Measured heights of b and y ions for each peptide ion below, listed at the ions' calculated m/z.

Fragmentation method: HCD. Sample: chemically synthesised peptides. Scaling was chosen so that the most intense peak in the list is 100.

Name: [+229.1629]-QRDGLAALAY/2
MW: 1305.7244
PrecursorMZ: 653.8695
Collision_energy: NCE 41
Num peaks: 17
182.081 56 y1
253.118 20 y2
358.229 8 b1
400.235 23 b5²⁺
435.753 96 b6²⁺
471.272 100 b7²⁺
514.330 26 b2
527.814 30 b8²⁺
563.333 6 b9²⁺
629.357 8 b3
686.378 6 b4
799.462 16 b5
870.500 49 b6
941.537 60 b7
949.510 2 y9
1054.621 8 b8
1125.658 2 b9

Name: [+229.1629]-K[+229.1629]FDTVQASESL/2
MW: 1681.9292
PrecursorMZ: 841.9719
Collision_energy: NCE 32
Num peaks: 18
132.102 8 y1
219.134 19 y2
435.209 2 y4
525.323 34 b5²⁺
587.428 11 b1
589.353 100 b6²⁺
624.871 58 b7²⁺
634.304 1 y6
668.387 42 b8²⁺
732.909 36 b9²⁺
734.497 3 b2
776.425 16 b10²⁺
849.523 17 b3
950.571 9 b4
1049.640 13 b5
1177.698 11 b6
1248.735 5 b7
1335.767 1 b8

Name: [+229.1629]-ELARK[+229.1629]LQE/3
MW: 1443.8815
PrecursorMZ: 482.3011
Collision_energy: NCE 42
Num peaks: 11
148.060 17 y1
276.119 10 y2
350.221 21 b4²⁺
359.213 92 b1
472.297 100 b2
487.303 16 y6²⁺
543.334 56 b3
543.845 54 y7²⁺
585.392 11 b6²⁺
699.435 35 b4
746.461 16 y4

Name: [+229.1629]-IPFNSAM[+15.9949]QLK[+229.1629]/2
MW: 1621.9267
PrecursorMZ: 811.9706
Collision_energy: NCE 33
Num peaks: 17
343.254 100 b1
376.276 23 y1
440.307 3 b2
489.360 10 y2
587.375 3 b3
617.418 8 y3
640.847 16 y9²⁺
701.418 5 b4
764.454 4 y4
788.450 3 b5
835.491 3 y5
922.523 3 y6
1036.566 3 y7
1134.582 1 b8
1183.634 1 y8
1247.666 1 b9
1280.687 24 y9

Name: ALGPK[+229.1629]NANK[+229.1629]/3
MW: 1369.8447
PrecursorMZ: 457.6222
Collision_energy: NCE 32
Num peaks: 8
185.128 15 b2
376.276 52 y1
490.319 93 y2
516.832 33 y5²⁺
561.356 29 y3
565.358 28 y6²⁺
593.869 100 y7²⁺
675.399 16 y4

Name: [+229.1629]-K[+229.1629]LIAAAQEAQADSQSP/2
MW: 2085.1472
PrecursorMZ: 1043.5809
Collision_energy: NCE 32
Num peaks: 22
116.071 5 y1
203.103 10 y2
587.428 16 b1
642.408 55 b8²⁺
677.927 62 b9²⁺
700.512 15 b2
732.316 3 y7
741.956 85 b10²⁺
777.474 39 b11²⁺
813.596 24 b3
834.988 100 b12²⁺
878.504 37 b13²⁺
884.633 21 b4
942.533 31 b14²⁺
955.670 18 b5
986.049 27 b15²⁺
1026.708 19 b6
1154.766 18 b7
1283.809 23 b8
1354.846 21 b9
1482.904 15 b10
1553.942 5 b11

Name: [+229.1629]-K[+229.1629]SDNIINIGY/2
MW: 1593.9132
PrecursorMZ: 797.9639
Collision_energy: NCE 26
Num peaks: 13
239.103 1 y2
352.187 2 y3
466.230 2 y4
508.811 14 b5²⁺
565.353 26 b6²⁺
587.428 1 b1
622.374 100 b7²⁺
678.916 58 b8²⁺
707.427 24 b9²⁺
903.530 1 b4
1016.614 4 b5
1129.698 6 b6
1243.741 3 b7

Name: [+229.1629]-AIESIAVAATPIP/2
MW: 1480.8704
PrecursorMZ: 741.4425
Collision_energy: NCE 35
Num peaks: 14
116.071 13 y1
229.155 2 y2
301.207 3 b1
326.207 10 y3
414.291 6 b2
427.255 3 y4
543.334 10 b3
630.366 22 b4
743.450 31 b5
814.487 100 b6
913.556 53 b7
984.593 34 b8
1055.630 21 b9
1156.677 9 b10

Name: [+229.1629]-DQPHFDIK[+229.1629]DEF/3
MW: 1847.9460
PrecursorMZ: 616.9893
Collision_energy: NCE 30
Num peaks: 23
166.086 5 y1
345.197 31 b1
354.187 100 b4²⁺
427.722 26 b5²⁺
473.256 41 b2
485.235 76 b6²⁺
541.777 12 b7²⁺
570.308 10 b3
571.800 3 y7²⁺
640.330 5 y8²⁺
688.856 4 y9²⁺
707.367 17 b4
720.406 1 b8²⁺
752.885 2 y10²⁺
767.414 20 y4
777.919 2 b9²⁺
842.441 2 b10²⁺
880.498 14 y5
969.463 1 b6
995.525 26 y6
1082.547 1 b7
1142.593 24 y7
1279.652 2 y8